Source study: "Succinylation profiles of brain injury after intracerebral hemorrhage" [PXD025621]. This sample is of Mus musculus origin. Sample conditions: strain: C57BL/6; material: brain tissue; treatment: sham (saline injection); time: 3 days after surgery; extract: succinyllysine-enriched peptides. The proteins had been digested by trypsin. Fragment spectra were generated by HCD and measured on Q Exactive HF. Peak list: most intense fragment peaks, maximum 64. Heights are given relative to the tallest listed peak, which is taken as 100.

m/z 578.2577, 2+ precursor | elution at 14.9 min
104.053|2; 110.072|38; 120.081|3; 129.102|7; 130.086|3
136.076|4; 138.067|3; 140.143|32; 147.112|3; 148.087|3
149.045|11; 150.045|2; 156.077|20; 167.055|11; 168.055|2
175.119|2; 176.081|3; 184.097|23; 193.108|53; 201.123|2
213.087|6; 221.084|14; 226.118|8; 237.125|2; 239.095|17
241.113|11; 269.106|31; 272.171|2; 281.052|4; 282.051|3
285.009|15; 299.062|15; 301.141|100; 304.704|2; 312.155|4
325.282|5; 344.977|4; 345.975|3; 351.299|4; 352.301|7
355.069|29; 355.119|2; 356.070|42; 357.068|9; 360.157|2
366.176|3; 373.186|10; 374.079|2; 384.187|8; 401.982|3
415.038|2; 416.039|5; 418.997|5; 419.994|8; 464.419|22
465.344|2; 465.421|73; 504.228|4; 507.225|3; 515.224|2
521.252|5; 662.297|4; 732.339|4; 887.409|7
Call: HMPQFMK[Succinyl]H
Confidence in the match: more likely than not
Fragment annotation: 104.053 -> Imm-M; 110.072 -> Imm-H; 120.081 -> Imm-F; 138.067 -> y1-H2O; 156.077 -> y1; 241.113 -> a2; 269.106 -> b2; 366.176 -> y2-H2O; 384.187 -> y2; 515.224 -> y3; 662.297 -> y4; 887.409 -> y6